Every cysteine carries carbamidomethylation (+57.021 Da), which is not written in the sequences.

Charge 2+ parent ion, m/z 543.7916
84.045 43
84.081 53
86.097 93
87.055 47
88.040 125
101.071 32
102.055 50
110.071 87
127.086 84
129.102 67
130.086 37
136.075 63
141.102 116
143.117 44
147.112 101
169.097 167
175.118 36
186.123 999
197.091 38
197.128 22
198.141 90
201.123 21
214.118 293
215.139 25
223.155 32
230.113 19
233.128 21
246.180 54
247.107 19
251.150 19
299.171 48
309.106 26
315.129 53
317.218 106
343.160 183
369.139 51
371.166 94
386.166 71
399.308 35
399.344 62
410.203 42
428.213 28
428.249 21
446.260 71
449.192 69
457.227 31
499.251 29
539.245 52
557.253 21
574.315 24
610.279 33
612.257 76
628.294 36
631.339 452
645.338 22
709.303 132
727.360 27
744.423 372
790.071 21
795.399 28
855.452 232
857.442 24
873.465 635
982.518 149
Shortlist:
  NVELGQEAVK (confident, 99%)
PTMs: none
Elemental formula: C46H79N13O17
Theoretical neutral mass: 1085.5717 Da
Intensity explained: 67%
Bond coverage: 8 of 9
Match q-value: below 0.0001
From protein: carbonyl reductase (NADPH) (G4VQT7)
Location: 39-48
Observed mass: 1085.569 Da
Assignments: 84.045 [immonium E-H2O] | 84.081 [immonium K-NH3] | 86.097 [immonium L/I] | 87.055 [a1] | 101.071 [immonium Q] | 102.055 [immonium E] | 129.102 [y1-H2O] | 130.086 [y1-NH3] | 147.112 [y1] | 186.123 [a2] | 197.091 [b2-NH3] | 214.118 [b2] | 246.180 [y2] | 299.171 [LGQ internal] | 315.129 [GQE internal] | 317.218 [y3] | 343.160 [b3] | 386.166 [GQEA internal] | 428.213 [ELGQ internal] | 428.249 [y4-H2O] | 446.260 [y4] | 574.315 [y5] | 631.339 [y6] | 744.423 [y7] | 855.452 [y8-H2O] | 873.465 [y8]

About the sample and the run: Organism of origin: Schistosoma mansoni. Sample conditions: material: esophageal fragment of adult worm; time: adult, 45 days after mouse infection. The proteins underwent trypsin digestion. Acquisition instrument: Q Exactive HF.